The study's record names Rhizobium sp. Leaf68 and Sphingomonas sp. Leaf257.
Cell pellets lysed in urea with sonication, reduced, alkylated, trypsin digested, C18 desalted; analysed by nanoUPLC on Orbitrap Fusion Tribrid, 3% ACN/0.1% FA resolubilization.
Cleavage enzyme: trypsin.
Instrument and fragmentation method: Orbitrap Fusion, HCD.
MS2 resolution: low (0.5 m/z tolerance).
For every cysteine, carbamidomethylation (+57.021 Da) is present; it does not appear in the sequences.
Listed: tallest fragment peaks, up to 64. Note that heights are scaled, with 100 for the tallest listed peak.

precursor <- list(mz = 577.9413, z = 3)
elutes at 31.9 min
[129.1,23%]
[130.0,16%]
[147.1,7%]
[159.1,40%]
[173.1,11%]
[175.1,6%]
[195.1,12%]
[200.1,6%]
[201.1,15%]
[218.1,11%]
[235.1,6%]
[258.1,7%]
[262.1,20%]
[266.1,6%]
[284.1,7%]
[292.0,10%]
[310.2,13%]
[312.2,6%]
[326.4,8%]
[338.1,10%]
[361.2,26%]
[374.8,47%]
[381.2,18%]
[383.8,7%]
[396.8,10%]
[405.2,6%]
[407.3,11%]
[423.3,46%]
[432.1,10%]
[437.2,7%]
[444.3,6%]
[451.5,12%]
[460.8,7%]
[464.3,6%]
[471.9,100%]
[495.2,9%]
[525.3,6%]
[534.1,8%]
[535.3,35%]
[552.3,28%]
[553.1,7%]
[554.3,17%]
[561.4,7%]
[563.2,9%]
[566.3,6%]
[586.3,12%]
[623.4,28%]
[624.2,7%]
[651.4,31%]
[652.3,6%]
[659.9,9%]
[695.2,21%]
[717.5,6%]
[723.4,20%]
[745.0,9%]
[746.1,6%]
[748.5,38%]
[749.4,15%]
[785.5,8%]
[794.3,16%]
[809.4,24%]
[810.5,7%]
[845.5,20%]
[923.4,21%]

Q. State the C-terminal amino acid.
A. K, lysine.

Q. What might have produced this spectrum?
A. AEHVEEVEWAGNPHK
Assignment confidence: 0.99
Also possible: none close

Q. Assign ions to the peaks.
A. y1+ (147.1) | y2+ (284.1) | y3+ (381.2) | y4+ (495.2) | y5+ (552.3) | y6+ (623.4) | y6++ (312.2) | y7+ (809.4) | y7++ (405.2) | y14+++ (554.3) | b2+ (201.1) | b3+ (338.1) | b4+ (437.2) | b5+ (566.3) | b6+ (695.2) | b7+ (794.3) | b8+ (923.4) | y1-H2O+ (129.1) | y2-H2O+ (266.1) | y8-H2O++ (460.8) | a2+ (173.1) | a3+ (310.2) | W immonium (159.1) | y5+ iso1 (553.1) | y6+ iso1 (624.2) | y7+ iso1 (810.5)